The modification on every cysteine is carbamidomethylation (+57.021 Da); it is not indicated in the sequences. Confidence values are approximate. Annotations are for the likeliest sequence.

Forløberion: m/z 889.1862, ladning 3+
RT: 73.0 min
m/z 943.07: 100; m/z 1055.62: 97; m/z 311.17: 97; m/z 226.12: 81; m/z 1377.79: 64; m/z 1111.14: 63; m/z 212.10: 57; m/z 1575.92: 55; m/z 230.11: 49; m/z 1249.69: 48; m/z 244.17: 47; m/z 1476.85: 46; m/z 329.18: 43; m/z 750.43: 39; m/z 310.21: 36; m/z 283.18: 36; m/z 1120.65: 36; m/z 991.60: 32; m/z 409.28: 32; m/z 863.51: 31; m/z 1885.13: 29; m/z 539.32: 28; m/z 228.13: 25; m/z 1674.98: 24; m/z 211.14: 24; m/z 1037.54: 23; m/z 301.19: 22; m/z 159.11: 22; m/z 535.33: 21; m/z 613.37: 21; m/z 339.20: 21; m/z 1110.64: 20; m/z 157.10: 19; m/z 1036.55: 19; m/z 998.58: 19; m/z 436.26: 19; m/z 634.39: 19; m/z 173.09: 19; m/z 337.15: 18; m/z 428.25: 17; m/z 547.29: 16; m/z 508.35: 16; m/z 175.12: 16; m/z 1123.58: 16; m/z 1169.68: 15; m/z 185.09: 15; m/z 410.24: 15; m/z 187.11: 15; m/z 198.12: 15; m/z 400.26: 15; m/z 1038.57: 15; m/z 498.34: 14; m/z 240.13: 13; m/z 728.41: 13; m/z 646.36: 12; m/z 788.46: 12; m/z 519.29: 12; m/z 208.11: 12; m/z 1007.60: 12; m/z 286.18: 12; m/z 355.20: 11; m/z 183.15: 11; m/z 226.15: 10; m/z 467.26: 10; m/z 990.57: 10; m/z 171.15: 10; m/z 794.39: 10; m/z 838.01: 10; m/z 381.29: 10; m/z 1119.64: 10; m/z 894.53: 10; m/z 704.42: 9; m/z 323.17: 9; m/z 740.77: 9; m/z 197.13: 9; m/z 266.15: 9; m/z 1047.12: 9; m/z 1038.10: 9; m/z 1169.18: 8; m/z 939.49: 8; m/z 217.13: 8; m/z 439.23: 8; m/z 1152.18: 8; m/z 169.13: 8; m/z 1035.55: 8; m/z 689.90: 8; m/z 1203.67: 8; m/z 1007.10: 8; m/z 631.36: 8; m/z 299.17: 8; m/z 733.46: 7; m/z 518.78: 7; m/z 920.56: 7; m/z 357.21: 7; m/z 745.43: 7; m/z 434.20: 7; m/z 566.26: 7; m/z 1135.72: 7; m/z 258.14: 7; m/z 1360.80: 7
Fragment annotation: 175.12 -> y1, 498.34 -> y4, 613.37 -> y5, 750.43 -> y6, 863.51 -> y7, 991.60 -> y8, 1120.65 -> y9, 1249.69 -> y10, 1377.79 -> y11, 1476.85 -> y12, 1575.92 -> y13, 788.46 -> y13++, 1674.98 -> y14, 838.01 -> y14++, 894.53 -> y15++, 1885.13 -> y16, 943.07 -> y16++, 1007.10 -> y17++, 1055.62 -> y18++, 1169.18 -> y20++, 230.11 -> b3, 329.18 -> b4, 428.25 -> b5, 998.58 -> y17-NH3++, 1047.12 -> y18-NH3++, 1110.64 -> y19-H2O++, 1111.14 -> y19-NH3++, 212.10 -> b3-H2O, 311.17 -> b4-H2O, 410.24 -> b5-H2O, 301.19 -> a4, 400.26 -> a5, 159.11 -> internal SV-CO, 183.15 -> internal PL-CO, 187.11 -> internal SV, 198.12 -> internal QP-CO, 211.14 -> internal PL, 226.12 -> internal QP, 228.13 -> internal VQ, 240.13 -> internal KE-H2O, 258.14 -> internal KE, 286.18 -> internal SVV, 310.21 -> internal PLV, 323.17 -> internal PQP, 339.20 -> internal QPL, 357.21 -> internal VKE, 409.28 -> internal PLVV, 436.26 -> internal PQPL, 508.35 -> internal PLVVV, 535.33 -> internal PQPLV, 634.39 -> internal PQPLVV, 1007.60 -> y17++ M+1, 1169.68 -> y20++ M+1
Peptide call: AASVVQPQPLVVVKEEKIHS(+27.99)PIIR [90%]
Elemental formula: C121H205N33O34; Precursor mass error: +1.5 ppm; Intensity explained: 73%; Backbone bonds with an ion: 19 of 23; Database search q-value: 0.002; Protein: Bromodomain-containing protein 4 (BRD4, O60885); Position in protein: 1098-1121; Taxon: Homo sapiens; Observed mass: 2664.537 Da; Residues the ladder does not order: A1-S3, P21-I23

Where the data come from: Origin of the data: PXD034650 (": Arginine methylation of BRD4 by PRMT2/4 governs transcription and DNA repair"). The sample was sourced from Homo sapiens. Sample conditions: strain: HEK293T; material: Myc-BRD4 immunoprecipitate gel band; genotype: overexpression of Myc-BRD4. Proteolysis was carried out with trypsin. MS/MS on Orbitrap Fusion Lumos, fragmentation by HCD.